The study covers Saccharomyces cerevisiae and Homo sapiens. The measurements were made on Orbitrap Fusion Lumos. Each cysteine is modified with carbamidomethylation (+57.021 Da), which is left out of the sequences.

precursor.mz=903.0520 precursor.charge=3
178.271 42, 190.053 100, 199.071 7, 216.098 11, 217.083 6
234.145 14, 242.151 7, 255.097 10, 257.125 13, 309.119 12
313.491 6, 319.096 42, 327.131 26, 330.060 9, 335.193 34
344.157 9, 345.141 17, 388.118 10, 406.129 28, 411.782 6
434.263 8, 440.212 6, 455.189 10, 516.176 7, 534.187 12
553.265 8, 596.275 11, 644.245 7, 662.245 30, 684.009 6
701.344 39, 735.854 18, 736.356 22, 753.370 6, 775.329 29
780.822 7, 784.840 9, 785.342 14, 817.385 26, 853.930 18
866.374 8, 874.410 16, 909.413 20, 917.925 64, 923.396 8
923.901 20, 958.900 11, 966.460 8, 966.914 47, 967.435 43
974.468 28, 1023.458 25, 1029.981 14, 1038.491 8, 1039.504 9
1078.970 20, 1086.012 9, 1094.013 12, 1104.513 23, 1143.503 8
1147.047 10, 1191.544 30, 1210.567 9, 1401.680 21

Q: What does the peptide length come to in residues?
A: 24 residues long.

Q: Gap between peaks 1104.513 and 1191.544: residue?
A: It works out to 87.031, which fits serine (S) (residue mass 87.032).

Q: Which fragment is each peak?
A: y(2) 234.145, y(3) 335.193, y(4) 434.263, y(11) 1104.513, y(12) 1191.544, y(12)++ 596.275, y(14) 1401.680, y(14)++ 701.344, y(15)++ 784.840, y(16)++ 866.374, y(17)++ 923.396, y(18)++ 966.914, y(19)++ 1023.458, b(1) 190.053, b(2) 319.096, b(3) 406.129, b(4) 534.187, b(5) 662.245, b(6) 775.329, y(15)-H3PO4++ 735.854, y(16)-H3PO4++ 817.385, y(17)-H3PO4++ 874.410, y(18)-H3PO4++ 917.925, y(19)-H3PO4++ 974.468, y(20)-H3PO4++ 1038.491, y(20)-NH3++ 1078.970, y(23)-H3PO4++ 1210.567, b(2)-CH4SO 255.097, b(3)-H2O 388.118, b(4)-H2O 516.176, ES-H2O internal 199.071, SQ internal 216.098, ES internal 217.083, QL internal 242.151, QQ internal 257.125, ESQ-H2O internal 327.131, SQQ internal 344.157, ESQ internal 345.141, y(15)-H3PO4++ isotope 736.356, y(15)++ isotope 785.342

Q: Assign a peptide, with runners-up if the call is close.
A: (ac)-M(ox)ESQQLSNYS(ph)PISHGSACASVTSK (99%)

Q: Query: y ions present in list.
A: y2, y3, y4, y11, y12, y14, y15, y16, y17, y18 and y19.

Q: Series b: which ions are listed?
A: b1, b2, b3, b4, b5 and b6.